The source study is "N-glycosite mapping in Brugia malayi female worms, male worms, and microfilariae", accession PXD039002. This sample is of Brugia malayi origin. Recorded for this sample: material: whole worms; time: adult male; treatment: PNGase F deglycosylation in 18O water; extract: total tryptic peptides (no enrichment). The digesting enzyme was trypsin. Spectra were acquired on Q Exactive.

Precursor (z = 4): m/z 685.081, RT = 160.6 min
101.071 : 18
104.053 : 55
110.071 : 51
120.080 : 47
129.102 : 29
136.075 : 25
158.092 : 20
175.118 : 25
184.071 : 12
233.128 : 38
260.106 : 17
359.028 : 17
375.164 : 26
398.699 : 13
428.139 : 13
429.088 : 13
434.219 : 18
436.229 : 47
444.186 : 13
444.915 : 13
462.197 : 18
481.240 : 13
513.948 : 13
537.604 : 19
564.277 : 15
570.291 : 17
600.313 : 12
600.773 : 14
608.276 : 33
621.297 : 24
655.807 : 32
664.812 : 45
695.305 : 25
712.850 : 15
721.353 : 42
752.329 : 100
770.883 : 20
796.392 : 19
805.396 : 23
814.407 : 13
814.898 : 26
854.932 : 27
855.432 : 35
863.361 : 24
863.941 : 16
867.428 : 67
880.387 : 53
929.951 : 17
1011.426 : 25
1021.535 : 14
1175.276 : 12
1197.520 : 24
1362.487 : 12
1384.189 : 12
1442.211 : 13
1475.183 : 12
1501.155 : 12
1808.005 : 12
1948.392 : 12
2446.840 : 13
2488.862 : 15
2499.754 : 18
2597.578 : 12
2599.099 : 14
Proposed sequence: KTQHETAAPYNSIVSVMQGSGDFNR (99%)
Mods: none | Bond coverage: 15 of 24 | Protein: BMA-PQN-22 (Bma-pqn-22, A0A4E9ETY6) | Measured neutral mass: 2736.295 Da | Order taken from the database: K1-A7, P9-Y10, G21-D22, F23-N24
Labelled peaks:
  752.329 y7
  867.428 b8
  104.053 imm M
  880.387 y8
  110.071 imm H
  120.080 imm F
  436.229 y3
  664.812 b12^2
  721.353 b13^2
  855.432 b16-NH3^2
  608.276 y5
  655.807 b12-H2O^2
  854.932 b16-H2O^2
  375.164 int(PYN)
  1011.426 y9
  175.118 y1
  695.305 y6
  136.075 imm Y
  621.297 b11^2
  1197.520 y11
  863.361 y8-NH3
  805.396 b15-H2O^2
  770.883 b14^2
  158.092 y1-NH3
  796.392 b7
  462.197 int(PYNS)
  434.219 b8^2
  101.071 imm Q
  260.106 int(MQ)
  863.941 b16^2
  564.277 b10^2
  481.240 b13^3
  814.407 b15^2
  398.699 b7^2